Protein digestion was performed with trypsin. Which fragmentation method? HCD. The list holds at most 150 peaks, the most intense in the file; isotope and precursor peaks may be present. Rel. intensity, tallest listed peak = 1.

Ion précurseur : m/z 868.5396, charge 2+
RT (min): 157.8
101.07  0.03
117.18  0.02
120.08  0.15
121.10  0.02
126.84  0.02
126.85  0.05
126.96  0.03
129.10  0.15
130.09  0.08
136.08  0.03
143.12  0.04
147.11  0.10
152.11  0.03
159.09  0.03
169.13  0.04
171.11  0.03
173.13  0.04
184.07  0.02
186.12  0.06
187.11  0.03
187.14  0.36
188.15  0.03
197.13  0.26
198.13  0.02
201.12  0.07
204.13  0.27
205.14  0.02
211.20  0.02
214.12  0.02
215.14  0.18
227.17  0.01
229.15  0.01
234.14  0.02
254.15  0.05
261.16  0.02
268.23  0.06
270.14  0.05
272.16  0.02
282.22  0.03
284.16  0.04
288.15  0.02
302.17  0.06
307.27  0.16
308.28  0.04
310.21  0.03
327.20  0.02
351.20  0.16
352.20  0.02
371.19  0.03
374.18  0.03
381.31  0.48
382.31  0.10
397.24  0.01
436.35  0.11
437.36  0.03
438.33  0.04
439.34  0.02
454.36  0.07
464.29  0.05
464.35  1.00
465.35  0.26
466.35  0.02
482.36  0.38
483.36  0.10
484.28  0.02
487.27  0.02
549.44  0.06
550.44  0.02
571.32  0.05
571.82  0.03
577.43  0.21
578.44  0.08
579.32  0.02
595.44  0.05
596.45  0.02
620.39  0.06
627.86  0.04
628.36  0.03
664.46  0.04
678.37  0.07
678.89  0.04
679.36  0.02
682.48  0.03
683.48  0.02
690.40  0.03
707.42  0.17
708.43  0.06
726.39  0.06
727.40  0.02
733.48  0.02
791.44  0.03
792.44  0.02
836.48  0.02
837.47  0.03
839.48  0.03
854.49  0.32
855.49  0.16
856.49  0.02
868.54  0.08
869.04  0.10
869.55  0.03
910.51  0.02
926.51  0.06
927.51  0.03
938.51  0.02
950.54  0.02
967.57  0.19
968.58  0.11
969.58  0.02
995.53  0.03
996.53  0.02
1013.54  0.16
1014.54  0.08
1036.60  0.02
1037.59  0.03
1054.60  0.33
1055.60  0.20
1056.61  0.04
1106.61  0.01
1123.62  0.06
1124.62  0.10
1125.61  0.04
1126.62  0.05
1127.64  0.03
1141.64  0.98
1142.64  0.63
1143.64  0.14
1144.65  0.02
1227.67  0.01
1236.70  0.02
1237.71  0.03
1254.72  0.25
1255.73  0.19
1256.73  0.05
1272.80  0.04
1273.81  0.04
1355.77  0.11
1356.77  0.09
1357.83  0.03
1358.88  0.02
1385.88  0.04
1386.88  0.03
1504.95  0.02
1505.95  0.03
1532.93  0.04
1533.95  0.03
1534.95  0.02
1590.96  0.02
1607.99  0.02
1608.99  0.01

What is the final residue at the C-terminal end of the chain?
Lysine (K).

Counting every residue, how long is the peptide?
14 residues.

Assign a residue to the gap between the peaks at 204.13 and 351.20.
The residue matching the gap of 147.07 is phenylalanine (F), residue mass 147.07.

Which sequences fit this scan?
{"[Myristoyl]-GLTISSLFSRLFGK": 0.90}

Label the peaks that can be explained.
mz,ion
120.08,immonium F
129.10,y1-H2O
130.09,y1-NH3
147.11,y1
173.13,int. IS-CO
186.12,y2-H2O
187.11,y2-NH3
187.14,int. LT-CO
188.15,int. LT-CO 13C
197.13,int. LT-H2O
198.13,int. LT-H2O 13C
201.12,int. IS
204.13,y2
205.14,y2 13C
215.14,int. LT
261.16,int. LF
268.23,b1
270.14,int. ISS-H2O
284.16,int. TIS-H2O
288.15,int. ISS
302.17,int. TIS
351.20,y3
352.20,y3 13C
381.31,b2
382.31,b2 13C
454.36,a3
464.29,y4
464.35,b3-H2O
465.35,b3-H2O 13C
466.35,b3-H2O 13C2
482.36,b3
483.36,b3 13C
571.32,y10++
571.82,y10++ 13C
577.43,b4-H2O
578.44,b4-H2O 13C
595.44,b4
596.45,b4 13C
620.39,y5
627.86,y11++
628.36,y11++ 13C
664.46,b5-H2O
682.48,b5
683.48,b5 13C
707.42,y6
708.43,y6 13C
836.48,y7-H2O
854.49,y7
855.49,y7 13C
856.49,y7 13C2
868.54,prec++
869.04,prec++ 13C
950.54,y8-NH3
967.57,y8
968.58,y8 13C
969.58,y8 13C2
1037.59,y9-NH3
1054.60,y9
1055.60,y9 13C
1056.61,y9 13C2
1123.62,y10-H2O
1124.62,y10-NH3
1141.64,y10
1142.64,y10 13C
1143.64,y10 13C2
1144.65,y10 13C3
1236.70,y11-H2O
1254.72,y11
1255.73,y11 13C
1256.73,y11 13C2
1272.80,b10
1273.81,b10 13C
1355.77,y12
1356.77,y12 13C
1385.88,b11
1386.88,b11 13C
1504.95,a12
1505.95,a12 13C
1532.93,b12
1533.95,b12 13C
1534.95,b12 13C2

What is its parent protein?
ADP-ribosylation factor 4 (ARF4, P18085, Homo sapiens), residues 2 to 15; number of other genes with the same peptide: 1.

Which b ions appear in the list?
b1, b2, b3, b4, b5, b10, b11 and b12.